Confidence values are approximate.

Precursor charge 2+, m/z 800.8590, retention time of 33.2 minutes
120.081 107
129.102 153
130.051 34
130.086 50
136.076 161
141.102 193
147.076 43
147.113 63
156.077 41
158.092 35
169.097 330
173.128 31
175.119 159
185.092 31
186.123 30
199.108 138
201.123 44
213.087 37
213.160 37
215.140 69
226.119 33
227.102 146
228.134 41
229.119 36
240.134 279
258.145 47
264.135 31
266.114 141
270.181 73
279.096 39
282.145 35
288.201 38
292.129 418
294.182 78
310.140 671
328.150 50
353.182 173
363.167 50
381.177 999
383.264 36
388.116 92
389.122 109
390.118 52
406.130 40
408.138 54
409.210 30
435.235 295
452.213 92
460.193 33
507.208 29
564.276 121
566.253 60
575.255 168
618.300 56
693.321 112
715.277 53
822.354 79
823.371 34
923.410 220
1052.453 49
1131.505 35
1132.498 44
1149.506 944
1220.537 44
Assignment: (-17.03)-QTPAAPETEEEPYR
Confidence: 0.99
Also possible: none in contention
Mods: cyclisation to pyroglutamate on the N-terminus; Elemental formula: C69H101N17O27; Calculated mass: 1599.7053 Da; Error: -1.1 ppm; Protein match: Metaxin-1 (Mtx1, P47802); Measured neutral mass: 1599.703 Da; Residues whose order the peaks leave open: Q1-T2, P12-Y13
Peak assignments:
* 175.119 = y1
* 435.235 = y3
* 564.276 = y4
* 693.321 = y5
* 822.354 = y6
* 923.410 = y7
* 1052.453 = y8
* 1149.506 = y9
* 575.255 = y9++
* 1220.537 = y10
* 213.087 = b2
* 310.140 = b3
* 381.177 = b4
* 452.213 = b5
* 158.092 = y1-NH3
* 1131.505 = y9-H2O
* 566.253 = y9-H2O++
* 292.129 = b3-H2O
* 363.167 = b4-H2O
* 185.092 = a2
* 282.145 = a3
* 353.182 = a4
* 141.102 = int. PA-CO
* 169.097 = int. PA
* 199.108 = int. TP
* 227.102 = int. PE
* 240.134 = int. PAA
* 328.150 = int. PET
* 715.277 = int. PETEEE
* 136.076 = immonium Y

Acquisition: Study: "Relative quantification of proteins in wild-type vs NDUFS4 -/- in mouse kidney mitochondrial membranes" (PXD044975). The biological source of the sample is Mus musculus. Kidney mitochondrial membranes (20 µg) digested with trypsin in 0.5% deoxycholate for 48 h; deoxycholate removed by ethyl acetate extraction; nano C18 reverse-phase LC, 84 min gradient; Q Exactive Plus, HCD top-10 DDA, label-free. Conditions of this sample: material: kidney mitochondrial membranes; genotype: Ndufs4 knockout (-/-); health: Leigh syndrome model; time: age 4-5 weeks. Cleavage enzyme: trypsin. Fragmentation was done with HCD.